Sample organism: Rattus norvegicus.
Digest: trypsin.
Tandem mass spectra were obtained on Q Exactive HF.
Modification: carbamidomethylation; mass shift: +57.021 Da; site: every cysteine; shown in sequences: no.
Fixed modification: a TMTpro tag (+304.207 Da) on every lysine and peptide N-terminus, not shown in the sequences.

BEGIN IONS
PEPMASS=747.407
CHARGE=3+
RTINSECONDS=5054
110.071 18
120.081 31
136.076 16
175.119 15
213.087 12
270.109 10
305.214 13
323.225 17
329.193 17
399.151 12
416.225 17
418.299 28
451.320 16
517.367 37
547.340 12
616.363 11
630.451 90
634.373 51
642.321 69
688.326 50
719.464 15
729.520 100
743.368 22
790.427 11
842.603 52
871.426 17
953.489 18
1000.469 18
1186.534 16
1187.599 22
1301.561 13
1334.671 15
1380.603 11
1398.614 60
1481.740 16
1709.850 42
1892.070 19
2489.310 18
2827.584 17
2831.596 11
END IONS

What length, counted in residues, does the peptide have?
Residues: 18.

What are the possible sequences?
{"LVLVLPDGEEQTPESPGR": "99%"}

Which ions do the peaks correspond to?
729.52 = b4+, 630.45 = b3+, 642.32 = y6+, 1398.61 = y13+, 842.60 = b5+, 517.37 = b2+, 418.30 = b1+, 743.37 = y7+, 1000.47 = y9+, 416.23 = y4+, 871.43 = y8+, 329.19 = y3+, 1186.53 = y11+, 175.12 = y1+, 305.21 = whole tag, 1301.56 = y12+, 213.09 = PD internal, 399.15 = PDGE internal, 1380.60 = y13-H2O+, 270.11 = PDG internal

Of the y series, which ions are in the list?
y1, y3, y4, y6, y7, y8, y9, y11, y12 and y13.

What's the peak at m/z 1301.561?
m/z 1301.561 represents y12+, namely the last 12 residues (DGEEQTPESPGR), charge 1+.